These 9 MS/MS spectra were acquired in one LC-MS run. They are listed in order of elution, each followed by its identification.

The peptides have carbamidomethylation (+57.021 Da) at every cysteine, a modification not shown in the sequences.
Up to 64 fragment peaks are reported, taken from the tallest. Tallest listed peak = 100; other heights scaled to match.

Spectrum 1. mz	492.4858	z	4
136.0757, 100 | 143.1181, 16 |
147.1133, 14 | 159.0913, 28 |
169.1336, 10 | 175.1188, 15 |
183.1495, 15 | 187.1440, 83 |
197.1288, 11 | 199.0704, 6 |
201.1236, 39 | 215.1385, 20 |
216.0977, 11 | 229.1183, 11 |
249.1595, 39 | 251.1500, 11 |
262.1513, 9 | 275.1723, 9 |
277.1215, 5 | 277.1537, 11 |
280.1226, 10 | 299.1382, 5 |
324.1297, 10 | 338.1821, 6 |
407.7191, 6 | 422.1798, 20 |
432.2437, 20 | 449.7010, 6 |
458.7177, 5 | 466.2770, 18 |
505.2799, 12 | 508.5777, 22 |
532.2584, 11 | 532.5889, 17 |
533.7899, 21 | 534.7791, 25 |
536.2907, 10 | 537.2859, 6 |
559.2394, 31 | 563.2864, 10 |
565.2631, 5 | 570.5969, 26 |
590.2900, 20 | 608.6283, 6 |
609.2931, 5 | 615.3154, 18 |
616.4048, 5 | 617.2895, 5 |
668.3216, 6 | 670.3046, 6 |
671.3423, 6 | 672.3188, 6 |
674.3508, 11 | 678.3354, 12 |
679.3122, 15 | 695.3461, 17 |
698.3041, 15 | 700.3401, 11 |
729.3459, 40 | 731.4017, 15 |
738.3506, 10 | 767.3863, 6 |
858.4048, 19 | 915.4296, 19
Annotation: y1 (175.1188); y2 (262.1513); y3 (422.1798); y4 (559.2394); y4 2+ (280.1226); y5 (672.3188); y6 (729.3459); y7 (915.4296); y12 3+ (508.5777); y13 3+ (532.2584); y14 3+ (570.5969); y7-NH3 2+ (449.7010); y9-NH3 2+ (563.2864); int DAH (324.1297); W immonium (159.0913); y13 3+ 13C (532.5889)
Peptide candidates:
  [Carbamyl]-TLDAHEDKVWGLHCSR (prob. 0.99)

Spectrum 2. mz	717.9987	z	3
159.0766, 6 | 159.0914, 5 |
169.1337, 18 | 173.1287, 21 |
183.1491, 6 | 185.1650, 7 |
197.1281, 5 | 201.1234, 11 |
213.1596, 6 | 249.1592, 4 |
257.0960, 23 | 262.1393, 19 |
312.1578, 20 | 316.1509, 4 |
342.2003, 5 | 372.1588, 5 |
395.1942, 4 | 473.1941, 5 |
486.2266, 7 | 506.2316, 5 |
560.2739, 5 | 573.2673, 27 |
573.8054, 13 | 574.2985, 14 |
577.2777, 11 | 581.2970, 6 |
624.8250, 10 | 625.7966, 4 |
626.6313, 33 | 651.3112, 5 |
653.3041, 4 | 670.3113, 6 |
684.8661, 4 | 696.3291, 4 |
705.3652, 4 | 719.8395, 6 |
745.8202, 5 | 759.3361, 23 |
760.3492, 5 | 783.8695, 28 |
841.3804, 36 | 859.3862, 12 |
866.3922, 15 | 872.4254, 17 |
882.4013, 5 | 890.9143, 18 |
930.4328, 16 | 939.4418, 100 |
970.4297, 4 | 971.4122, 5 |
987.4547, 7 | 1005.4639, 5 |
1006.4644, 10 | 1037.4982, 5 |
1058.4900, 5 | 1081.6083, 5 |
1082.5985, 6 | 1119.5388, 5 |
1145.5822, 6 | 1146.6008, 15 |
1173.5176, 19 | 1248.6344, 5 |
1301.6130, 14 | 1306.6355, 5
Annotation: y2 (262.1393); y4 (486.2266); y5 (573.2673); y6 (759.3361); y7 (872.4254); y8 (987.4547); y9 (1058.4900); y10 (1173.5176); y11 (1301.6130); y11 2+ (651.3112); y12 2+ (719.8395); y14 2+ (783.8695); y8-NH3 (970.4297); y17-NH3 2+ (930.4328); W immonium (159.0914)
Peptide candidates:
  [Carbamyl]-TMPVNGAHKDADLWSSHDK (prob. 0.99)

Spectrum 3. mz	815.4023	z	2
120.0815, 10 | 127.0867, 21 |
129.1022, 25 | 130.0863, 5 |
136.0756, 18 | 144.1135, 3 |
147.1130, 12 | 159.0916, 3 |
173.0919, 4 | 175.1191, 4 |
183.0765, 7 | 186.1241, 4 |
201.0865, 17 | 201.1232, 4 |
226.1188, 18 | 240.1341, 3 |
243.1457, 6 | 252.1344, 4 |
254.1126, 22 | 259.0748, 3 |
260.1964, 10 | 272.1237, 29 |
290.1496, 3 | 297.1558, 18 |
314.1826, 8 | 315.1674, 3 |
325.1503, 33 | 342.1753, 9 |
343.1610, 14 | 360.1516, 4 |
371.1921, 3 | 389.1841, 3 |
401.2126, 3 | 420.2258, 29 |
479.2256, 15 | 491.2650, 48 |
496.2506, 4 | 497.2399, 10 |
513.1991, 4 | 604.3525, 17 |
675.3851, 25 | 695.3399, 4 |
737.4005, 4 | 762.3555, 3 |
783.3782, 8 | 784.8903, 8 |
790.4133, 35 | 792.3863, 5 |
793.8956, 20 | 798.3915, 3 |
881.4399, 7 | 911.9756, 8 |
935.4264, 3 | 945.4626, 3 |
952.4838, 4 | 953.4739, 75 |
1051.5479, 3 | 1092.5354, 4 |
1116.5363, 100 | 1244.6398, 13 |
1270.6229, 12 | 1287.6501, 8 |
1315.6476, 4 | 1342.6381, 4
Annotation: y1 (147.1130); y2 (260.1964); y3 (420.2258); y4 (491.2650); y5 (604.3525); y6 (675.3851); y7 (790.4133); y8 (953.4739); y9 (1116.5363); y10 (1287.6501); b2 (201.0865); b3 (272.1237); b4 (343.1610); y1-H2O (129.1022); y1-NH3 (130.0863); y10-NH3 (1270.6229); b2-H2O (183.0765); b3-H2O (254.1126); b4-H2O (325.1503); b5-H2O (496.2506); b5-NH3 (497.2399); a2 (173.0919); a4 (315.1674); int AK[Carbamyl] (243.1457); int AAK[Carbamyl] (314.1826); int DAIA (371.1921); int YYDA (513.1991); Y immonium (136.0756)
Peptide candidates:
  EAAAK[Carbamyl]YYDAIACLK (prob. 0.99)

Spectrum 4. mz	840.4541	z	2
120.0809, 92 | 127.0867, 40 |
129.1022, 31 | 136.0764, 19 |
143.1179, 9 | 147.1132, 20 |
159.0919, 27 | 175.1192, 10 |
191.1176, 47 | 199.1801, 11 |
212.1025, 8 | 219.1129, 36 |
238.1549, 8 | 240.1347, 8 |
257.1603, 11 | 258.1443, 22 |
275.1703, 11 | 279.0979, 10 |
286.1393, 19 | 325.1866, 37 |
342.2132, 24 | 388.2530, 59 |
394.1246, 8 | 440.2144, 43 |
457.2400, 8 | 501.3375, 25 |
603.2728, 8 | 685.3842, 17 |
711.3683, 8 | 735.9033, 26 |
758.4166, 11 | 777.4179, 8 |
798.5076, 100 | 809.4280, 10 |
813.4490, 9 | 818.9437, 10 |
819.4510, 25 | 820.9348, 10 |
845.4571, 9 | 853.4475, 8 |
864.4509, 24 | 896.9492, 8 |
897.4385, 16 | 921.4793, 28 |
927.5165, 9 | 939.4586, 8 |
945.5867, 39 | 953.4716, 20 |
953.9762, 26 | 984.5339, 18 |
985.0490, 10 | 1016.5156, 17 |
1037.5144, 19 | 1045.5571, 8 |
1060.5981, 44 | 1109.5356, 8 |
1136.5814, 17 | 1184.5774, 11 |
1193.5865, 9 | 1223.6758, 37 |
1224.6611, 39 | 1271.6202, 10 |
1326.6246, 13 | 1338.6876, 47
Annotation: y1 (147.1132); y2 (275.1703); y3 (388.2530); y4 (501.3375); y7 (798.5076); y8 (945.5867); y9 (1060.5981); y10 (1223.6758); y11 (1338.6876); b3 (342.2132); b4 (457.2400); y1-H2O (129.1022); y2-H2O (257.1603); y2-NH3 (258.1443); b2-NH3 (212.1025); b3-NH3 (325.1866); b4-NH3 (440.2144); b5-NH3 (603.2728); int DY (279.0979); int GID (286.1393); int DYD (394.1246); F immonium (120.0809); Y immonium (136.0764)
Peptide candidates:
  [Carbamyl]-KGIDYDFPSLILQK (prob. 0.95)

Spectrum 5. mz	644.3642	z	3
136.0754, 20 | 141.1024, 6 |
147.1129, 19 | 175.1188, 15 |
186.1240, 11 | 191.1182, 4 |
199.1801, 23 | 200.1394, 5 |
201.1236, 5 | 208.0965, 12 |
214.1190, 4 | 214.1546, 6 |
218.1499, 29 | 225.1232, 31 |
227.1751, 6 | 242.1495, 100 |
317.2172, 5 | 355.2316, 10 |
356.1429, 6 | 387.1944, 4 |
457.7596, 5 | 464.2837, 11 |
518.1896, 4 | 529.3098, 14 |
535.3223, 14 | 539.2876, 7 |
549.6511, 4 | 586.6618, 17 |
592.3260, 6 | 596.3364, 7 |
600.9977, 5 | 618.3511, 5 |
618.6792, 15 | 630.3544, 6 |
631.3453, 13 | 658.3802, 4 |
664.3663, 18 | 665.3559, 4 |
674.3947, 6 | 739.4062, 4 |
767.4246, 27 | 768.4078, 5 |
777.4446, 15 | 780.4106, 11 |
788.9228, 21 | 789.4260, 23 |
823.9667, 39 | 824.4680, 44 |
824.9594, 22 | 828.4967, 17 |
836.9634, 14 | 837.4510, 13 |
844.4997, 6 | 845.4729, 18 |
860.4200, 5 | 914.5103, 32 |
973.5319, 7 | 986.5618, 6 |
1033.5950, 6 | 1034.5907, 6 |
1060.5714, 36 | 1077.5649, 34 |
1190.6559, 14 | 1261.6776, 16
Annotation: y1 (147.1129); y2 (218.1499); y3 (317.2172); y4 (464.2837); y5 (535.3223); y6 (664.3663); y7 (777.4446); y8 (914.5103); y8 2+ (457.7596); y9 (1077.5649); y9 2+ (539.2876); y10 (1190.6559); y11 (1261.6776); y11 2+ (631.3453); y14 2+ (788.9228); y15 2+ (845.4729); b2 (242.1495); b3 (355.2316); y2-H2O (200.1394); y2-NH3 (201.1236); y14-NH3 2+ (780.4106); y15-NH3 2+ (836.9634); b2-NH3 (225.1232); a2 (214.1546); int GSK[Carbamyl]A (387.1944); Y immonium (136.0754); y14 2+ 13C (789.4260)
Peptide candidates:
  LQLGSK[Carbamyl]AIYHLEAFVAK (prob. 0.90)
  [Carbamyl]-LQLGSKAIYHLEAFVAK (prob. 0.10)

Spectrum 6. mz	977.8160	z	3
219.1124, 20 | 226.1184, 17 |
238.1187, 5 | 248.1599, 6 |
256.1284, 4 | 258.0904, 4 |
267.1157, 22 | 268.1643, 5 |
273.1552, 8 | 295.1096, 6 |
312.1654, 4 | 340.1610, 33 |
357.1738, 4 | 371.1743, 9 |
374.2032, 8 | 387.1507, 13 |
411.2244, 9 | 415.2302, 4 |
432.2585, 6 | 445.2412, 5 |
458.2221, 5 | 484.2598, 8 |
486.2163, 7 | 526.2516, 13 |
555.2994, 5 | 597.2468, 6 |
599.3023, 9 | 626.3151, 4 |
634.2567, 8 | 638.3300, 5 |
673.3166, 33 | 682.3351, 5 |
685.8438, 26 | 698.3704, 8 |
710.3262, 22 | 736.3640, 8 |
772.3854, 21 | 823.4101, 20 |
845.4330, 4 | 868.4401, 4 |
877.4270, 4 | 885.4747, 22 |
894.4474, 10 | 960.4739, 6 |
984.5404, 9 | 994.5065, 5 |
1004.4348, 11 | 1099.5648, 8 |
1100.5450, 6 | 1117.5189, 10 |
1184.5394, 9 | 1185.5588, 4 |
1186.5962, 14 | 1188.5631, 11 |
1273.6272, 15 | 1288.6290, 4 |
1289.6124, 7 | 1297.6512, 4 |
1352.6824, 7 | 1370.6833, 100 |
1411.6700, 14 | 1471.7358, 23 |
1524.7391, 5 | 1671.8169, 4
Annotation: y2 (248.1599); y3 (411.2244); y4 (526.2516); y5 (673.3166); y6 (772.3854); y7 (885.4747); y8 (984.5404); y9 (1099.5648); y10 (1186.5962); y11 (1273.6272); y12 (1370.6833); y12 2+ (685.8438); y13 (1471.7358); y13 2+ (736.3640); b2 (295.1096); b5 (634.2567); b8 (1004.4348); b9 (1117.5189); b10 (1188.5631); b11 (1289.6124); y7-NH3 (868.4401); y8-NH3 2+ (484.2598); y12-H2O (1352.6824); a2 (267.1157); int PQ (226.1184); int PC (258.0904); int TK[Carbamyl] (273.1552); int PQN (340.1610); int PCI (371.1743); int TK[Carbamyl]T (374.2032); int PSSD (387.1507); int ATK[Carbamyl]T (445.2412); int PSSDV (486.2163); int PCIIA (555.2994); int PQNPC (597.2468); int PSSDVL (599.3023); int PQNPCI (710.3262)
Peptide candidates:
  YMPQNPCIIATK[Carbamyl]TPSSDVLVFDYTK (prob. 0.98)

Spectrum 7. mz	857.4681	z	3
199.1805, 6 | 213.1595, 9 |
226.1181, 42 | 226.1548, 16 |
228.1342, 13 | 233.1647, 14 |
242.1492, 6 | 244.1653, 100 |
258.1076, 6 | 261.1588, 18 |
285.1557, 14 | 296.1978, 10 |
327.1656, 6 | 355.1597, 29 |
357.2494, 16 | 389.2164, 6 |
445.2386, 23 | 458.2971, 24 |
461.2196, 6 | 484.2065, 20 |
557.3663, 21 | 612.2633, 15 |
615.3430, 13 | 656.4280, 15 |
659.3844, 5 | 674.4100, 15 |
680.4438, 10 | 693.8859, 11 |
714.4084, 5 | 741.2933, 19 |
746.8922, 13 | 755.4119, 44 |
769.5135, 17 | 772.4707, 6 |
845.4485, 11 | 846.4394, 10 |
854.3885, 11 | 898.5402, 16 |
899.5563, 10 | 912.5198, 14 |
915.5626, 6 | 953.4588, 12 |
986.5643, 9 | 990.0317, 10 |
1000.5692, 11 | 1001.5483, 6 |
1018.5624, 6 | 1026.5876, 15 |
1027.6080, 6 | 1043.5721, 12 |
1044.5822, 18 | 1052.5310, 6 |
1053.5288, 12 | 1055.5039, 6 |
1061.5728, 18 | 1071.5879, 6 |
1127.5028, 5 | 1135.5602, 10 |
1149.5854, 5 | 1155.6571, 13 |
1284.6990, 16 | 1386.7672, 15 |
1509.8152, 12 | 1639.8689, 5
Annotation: y2 (244.1653); y3 (357.2494); y4 (458.2971); y5 (557.3663); y6 (656.4280); y7 (769.5135); y10 (1155.6571); y11 (1284.6990); y13 (1509.8152); y13 2+ (755.4119); b6 (772.4707); b9 (1061.5728); y2-H2O (226.1548); y13-NH3 2+ (746.8922); b8-H2O (912.5198); b9-H2O (1043.5721); int PQE (355.1597); int FLQ (389.2164); int PQEE (484.2065); int PQEEQ (612.2633)
Peptide candidates:
  [Carbamyl]-IFLQKVASMPQEEQELVVTIPK (prob. 0.85)
  something else (prob. 0.15)

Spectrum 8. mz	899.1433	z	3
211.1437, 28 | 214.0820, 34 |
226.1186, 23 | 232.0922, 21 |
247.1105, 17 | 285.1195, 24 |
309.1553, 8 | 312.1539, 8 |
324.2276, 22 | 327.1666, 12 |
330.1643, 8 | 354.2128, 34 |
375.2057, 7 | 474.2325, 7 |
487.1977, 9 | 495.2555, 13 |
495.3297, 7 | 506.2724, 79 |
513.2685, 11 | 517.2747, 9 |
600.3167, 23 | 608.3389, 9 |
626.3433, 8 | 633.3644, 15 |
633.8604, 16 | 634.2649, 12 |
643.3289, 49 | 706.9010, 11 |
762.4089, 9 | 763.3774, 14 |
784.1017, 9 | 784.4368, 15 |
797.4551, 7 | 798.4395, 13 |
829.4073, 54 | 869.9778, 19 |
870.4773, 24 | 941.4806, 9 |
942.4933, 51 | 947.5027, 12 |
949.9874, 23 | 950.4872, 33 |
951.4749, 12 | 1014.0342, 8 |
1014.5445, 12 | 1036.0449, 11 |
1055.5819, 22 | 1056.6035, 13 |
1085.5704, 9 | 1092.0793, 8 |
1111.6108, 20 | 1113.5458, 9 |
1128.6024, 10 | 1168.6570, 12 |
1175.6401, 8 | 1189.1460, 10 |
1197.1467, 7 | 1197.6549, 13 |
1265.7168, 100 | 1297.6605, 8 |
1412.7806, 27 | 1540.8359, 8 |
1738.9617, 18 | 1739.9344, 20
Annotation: y4 (506.2724); y5 (643.3289); y6 (829.4073); y7 (942.4933); y8 (1055.5819); y9 (1168.6570); y10 (1265.7168); y10 2+ (633.3644); y11 (1412.7806); y11 2+ (706.9010); y12 (1540.8359); y14 (1738.9617); y14 2+ (869.9778); y15 2+ (949.9874); y17 2+ (1092.0793); y19 2+ (1197.1467); b3 (232.0922); b6 (513.2685); b7 (626.3433); b8 (797.4551); y12-NH3 2+ (762.4089); y15-NH3 2+ (941.4806); b3-H2O (214.0820); b4-H2O (285.1195); b6-H2O (495.2555); b7-H2O (608.3389); int PI (211.1437); int PTQ-H2O (309.1553); int PIL (324.2276); int PTQ (327.1666); int PTQF (474.2325); int CPTQ (487.1977); int PILK[Carbamyl] (495.3297); y10 2+ 13C (633.8604); y14 2+ 13C (870.4773); y15 2+ 13C (950.4872); y19 2+ 13C (1197.6549)
Peptide candidates:
  SGSAPILK[Carbamyl]CPTQFPLILWHPYAR (prob. 0.99)

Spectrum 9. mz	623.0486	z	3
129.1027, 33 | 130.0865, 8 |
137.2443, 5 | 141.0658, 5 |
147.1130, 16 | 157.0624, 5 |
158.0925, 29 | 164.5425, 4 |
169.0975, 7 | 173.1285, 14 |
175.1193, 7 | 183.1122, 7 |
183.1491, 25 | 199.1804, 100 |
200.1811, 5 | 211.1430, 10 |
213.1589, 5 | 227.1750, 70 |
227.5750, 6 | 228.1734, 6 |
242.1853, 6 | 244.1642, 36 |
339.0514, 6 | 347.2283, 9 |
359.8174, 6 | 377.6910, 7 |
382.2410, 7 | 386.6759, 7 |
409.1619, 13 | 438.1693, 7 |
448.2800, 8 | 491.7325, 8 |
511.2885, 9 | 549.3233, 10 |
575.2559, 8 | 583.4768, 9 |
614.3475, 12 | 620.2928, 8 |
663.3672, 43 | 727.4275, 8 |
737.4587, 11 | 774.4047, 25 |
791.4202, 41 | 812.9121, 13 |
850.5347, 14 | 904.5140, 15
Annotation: y1 (147.1130); y3 (347.2283); y4 (448.2800); y5 (549.3233); y6 (663.3672); y7 (791.4202); y8 (904.5140); b7 (850.5347); y1-NH3 (130.0865); y7-NH3 (774.4047); a1 (129.1027); a2 (242.1853)
Peptide candidates:
  [Carbamyl]-LILPLKEILQNTTSLK (prob. 0.90)
  LILPLK[Carbamyl]EILQNTTSLK (prob. 0.05)

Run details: Biological source: Homo sapiens. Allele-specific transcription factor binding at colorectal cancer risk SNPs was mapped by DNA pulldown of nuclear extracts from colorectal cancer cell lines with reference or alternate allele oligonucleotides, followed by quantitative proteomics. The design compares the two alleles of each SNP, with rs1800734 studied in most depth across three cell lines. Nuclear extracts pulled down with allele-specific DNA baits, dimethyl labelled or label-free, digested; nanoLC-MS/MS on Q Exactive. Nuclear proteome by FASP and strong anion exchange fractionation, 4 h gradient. Sample conditions: strain: LoVo. For digestion, trypsin was used. Fragmentation = HCD.